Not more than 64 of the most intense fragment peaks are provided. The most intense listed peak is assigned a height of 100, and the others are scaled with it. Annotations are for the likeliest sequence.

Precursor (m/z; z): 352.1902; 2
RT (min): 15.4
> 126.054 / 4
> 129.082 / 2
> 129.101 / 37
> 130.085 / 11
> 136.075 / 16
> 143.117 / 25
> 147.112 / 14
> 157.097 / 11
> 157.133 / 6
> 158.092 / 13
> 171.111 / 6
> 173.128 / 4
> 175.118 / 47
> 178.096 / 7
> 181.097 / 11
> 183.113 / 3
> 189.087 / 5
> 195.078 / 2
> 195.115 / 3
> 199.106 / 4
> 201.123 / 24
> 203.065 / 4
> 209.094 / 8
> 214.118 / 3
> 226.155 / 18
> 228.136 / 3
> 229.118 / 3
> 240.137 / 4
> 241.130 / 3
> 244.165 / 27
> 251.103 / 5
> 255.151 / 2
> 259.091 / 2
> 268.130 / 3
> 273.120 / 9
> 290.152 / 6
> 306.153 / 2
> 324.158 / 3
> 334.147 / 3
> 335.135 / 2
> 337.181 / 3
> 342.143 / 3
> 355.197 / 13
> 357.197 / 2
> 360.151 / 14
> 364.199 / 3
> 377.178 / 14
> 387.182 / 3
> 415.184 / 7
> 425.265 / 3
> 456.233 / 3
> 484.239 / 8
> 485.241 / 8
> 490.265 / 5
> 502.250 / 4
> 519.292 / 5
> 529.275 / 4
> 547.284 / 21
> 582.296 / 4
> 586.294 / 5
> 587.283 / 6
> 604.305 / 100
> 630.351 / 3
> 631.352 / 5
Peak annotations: {"a2+": 129.101, "internal-GL-CO": 143.117, "b2+": 157.097, "y1-NH3+": 158.092, "internal-GL": 171.111, "internal-LS-CO": 173.128, "y1+": 175.118, "internal-LS-H2O": 183.113, "internal-LS": 201.123, "internal-SD": 203.065, "b3+": 214.118, "internal-GGL": 228.136, "y2-NH3+": 273.120, "y3-NH3+": 360.151, "y3+": 377.178, "y4+": 490.265, "y5-H2O+": 529.275, "y5+": 547.284, "y6-H2O+": 586.294, "y6-NH3+": 587.283, "y6+": 604.305}
Likeliest peptide: VGGLSDR (98%)
Chemical formula: C28H50N10O11
Calculated mass: 702.3661 Da
Precursor mass error: -0.3 ppm
Explained intensity: 58%
Bond coverage: 5 of 6
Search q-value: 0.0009
Protein: NAD(P)H oxidoreductase RTN4IP1, mitochondrial (Rtn4ip1, A0A0R4J0S3)
Location: 195-201
Protein's organism: Mus musculus
Order not fixed by the main ion series: S5-D6

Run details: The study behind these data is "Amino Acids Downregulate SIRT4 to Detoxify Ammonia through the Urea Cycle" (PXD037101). organism=Mus musculus. FASP digestion with trypsin, immunoaffinity enrichment of carbamyl-lysine peptides with a pan-anti-carbamyl lysine antibody, desalting; nanoLC C18 reversed-phase on an Orbitrap Fusion Lumos, data-dependent acquisition with HCD fragmentation. Recorded for this sample: material: liver; extract: carbamyl-lysine peptide immunoenrichment. Proteins were digested with trypsin. Acquisition: HCD on Orbitrap Fusion Lumos.